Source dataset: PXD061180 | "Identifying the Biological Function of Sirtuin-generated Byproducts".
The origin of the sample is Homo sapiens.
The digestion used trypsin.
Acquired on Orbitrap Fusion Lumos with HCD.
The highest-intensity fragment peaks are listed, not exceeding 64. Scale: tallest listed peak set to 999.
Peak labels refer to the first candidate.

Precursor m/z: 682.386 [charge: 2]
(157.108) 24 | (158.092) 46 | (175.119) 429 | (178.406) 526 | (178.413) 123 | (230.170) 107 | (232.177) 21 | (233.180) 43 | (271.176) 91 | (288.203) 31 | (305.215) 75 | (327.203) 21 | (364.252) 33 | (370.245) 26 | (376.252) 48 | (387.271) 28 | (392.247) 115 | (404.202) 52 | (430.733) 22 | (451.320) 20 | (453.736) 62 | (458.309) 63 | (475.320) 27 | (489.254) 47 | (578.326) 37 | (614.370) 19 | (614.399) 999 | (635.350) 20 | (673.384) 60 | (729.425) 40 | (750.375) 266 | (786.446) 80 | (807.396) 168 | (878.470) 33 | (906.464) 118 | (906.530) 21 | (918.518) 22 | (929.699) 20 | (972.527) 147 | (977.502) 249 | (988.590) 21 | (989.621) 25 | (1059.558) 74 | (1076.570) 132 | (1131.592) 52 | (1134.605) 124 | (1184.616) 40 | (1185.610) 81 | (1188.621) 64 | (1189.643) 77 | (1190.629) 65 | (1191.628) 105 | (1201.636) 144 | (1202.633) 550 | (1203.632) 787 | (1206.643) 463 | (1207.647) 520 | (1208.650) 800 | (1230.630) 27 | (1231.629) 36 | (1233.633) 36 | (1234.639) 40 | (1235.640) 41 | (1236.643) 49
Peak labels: y1+ 175.12; y2+ 288.20; y3+ 387.27; y4+ 458.31; y6+ 614.40; y7+ 729.43; y8+ 786.45; y9+ 972.53; b1+ 392.25; b2+ 578.33; b3+ 635.35; b4+ 750.38; b5+ 807.40; b6+ 906.46; b7+ 977.50; b8+ 1076.57; y1-H2O+ 157.11; y1-NH3+ 158.09; y2-NH3+ 271.18; y3-NH3+ 370.25; a1+ 364.25; a6+ 878.47; parent-H2O++ 673.38; int GVAV 327.20; tag ion 305.22
Likeliest peptide: (tmtpro)-SWGDGVAVLR
Confidence: 0.99
Could also be: nothing close
Chemical formula: C55[13C]7H99N15[15N]2O17; Calculated monoisotopic mass: 1362.7580 Da; Backbone bonds with an ion: 9 of 9; From protein: Carnitine O-palmitoyltransferase 2, mitochondrial (CPT2, P23786); Taxon: Homo sapiens; Neutral mass: 1362.757 Da